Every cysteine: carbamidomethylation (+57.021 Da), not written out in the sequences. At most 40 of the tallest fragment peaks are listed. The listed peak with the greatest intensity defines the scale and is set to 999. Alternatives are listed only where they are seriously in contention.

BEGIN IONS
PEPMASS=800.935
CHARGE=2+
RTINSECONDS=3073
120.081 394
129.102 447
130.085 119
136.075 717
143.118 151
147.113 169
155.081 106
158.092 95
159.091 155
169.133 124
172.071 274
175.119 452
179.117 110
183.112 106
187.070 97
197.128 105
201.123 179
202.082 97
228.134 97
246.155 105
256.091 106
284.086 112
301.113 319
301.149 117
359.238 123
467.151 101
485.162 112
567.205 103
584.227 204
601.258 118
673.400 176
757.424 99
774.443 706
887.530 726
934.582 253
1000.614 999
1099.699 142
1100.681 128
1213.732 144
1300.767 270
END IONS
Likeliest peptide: NGESNVLITTNVLAR
Posterior probability: 99%
Modified residues: none | Calculated mass: 1599.8580 Da | Share of listed intensity explained: 60% | Cleavages seen: 11 of 14 | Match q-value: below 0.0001 | Neutral mass: 1599.855 Da
What each peak is:
- y1, 175.119
- y2, 246.155
- y3, 359.238
- y6, 673.400
- y7, 774.443
- y8, 887.530
- y9, 1000.614
- y10, 1099.699
- y11, 1213.732
- y12, 1300.767
- b2, 172.071
- b3, 301.113
- b6, 601.258
- y1-NH3, 158.092
- y7-NH3, 757.424
- b3-NH3, 284.086
- b5-NH3, 485.162
- b6-NH3, 584.227
- internal GE, 187.070
- internal SN, 202.082
- internal SNV, 301.149

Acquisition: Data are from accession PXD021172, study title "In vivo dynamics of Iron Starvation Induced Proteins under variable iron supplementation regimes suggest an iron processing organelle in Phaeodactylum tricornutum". Organism(s): Phaeodactylum tricornutum. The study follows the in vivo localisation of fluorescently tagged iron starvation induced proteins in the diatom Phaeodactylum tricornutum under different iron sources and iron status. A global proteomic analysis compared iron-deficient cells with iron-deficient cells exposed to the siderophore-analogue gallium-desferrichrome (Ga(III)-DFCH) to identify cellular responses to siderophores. The sample: material: cells. The proteins had been digested by trypsin. Spectra were acquired on Q Exactive Plus.